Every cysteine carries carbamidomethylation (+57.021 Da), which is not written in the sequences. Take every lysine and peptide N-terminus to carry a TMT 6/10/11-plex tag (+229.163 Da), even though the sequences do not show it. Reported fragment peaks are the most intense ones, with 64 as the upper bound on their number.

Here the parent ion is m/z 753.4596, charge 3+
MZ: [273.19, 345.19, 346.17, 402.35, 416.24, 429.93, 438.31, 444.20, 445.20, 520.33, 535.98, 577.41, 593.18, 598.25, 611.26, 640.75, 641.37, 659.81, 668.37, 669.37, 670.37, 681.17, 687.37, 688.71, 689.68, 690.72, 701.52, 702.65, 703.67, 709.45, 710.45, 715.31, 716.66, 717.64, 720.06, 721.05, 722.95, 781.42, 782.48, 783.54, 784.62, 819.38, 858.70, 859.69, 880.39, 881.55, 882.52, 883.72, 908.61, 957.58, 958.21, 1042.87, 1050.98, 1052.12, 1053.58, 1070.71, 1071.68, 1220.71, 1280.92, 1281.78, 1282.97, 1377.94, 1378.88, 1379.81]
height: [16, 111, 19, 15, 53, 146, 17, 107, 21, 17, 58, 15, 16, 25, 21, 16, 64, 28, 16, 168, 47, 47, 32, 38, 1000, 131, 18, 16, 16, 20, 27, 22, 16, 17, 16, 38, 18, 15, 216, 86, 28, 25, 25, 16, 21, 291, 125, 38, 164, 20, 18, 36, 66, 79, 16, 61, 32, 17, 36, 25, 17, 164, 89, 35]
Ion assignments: 858.70 y6, 429.93 y6++, 1070.71 y8, 535.98 y8++, 1280.92 y10, 1377.94 y11, 689.68 y11++, 957.58 y17++, 345.19 b1, 444.20 b2, 598.25 b4, 669.37 b5, 782.48 b6, 881.55 b7, 1042.87 b17++, 416.24 a2, 445.20 b2 M+1, 670.37 b5 M+1, 783.54 b6 M+1, 859.69 y6 M+1, 882.52 b7 M+1, 1071.68 y8 M+1, 1281.78 y10 M+1, 1378.88 y11 M+1
Ranked matches:
1) DVPGAIVPPLPDKAVVGR | confident
Elemental formula: C98[13C]8H178N24[15N]2O27
Monoisotopic mass: 2257.3564 Da
Precursor error: +0.3 ppm
Matched intensity: 70%
Bond coverage: 10 of 17
Observed mass: 2257.357 Da
Residues the ladder does not order: P3-G4, P9-L10, P11-D12, K13-G17

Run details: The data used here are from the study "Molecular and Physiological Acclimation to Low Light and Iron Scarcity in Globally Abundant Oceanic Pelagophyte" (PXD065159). Taxon: Pelagomonas calceolata. Sample details: strain: CCMP1756; material: cells; medium: Aquil synthetic seawater; mixed conditions: iron replete, deplete and resupply at high and low light, day and night, plus pooled reference; fraction: 4. Peptides were generated by digestion with trypsin. For these measurements the instrument was LTQ Orbitrap Velos and fragmentation was done by CID. MS2 resolution: low (0.5 m/z tolerance).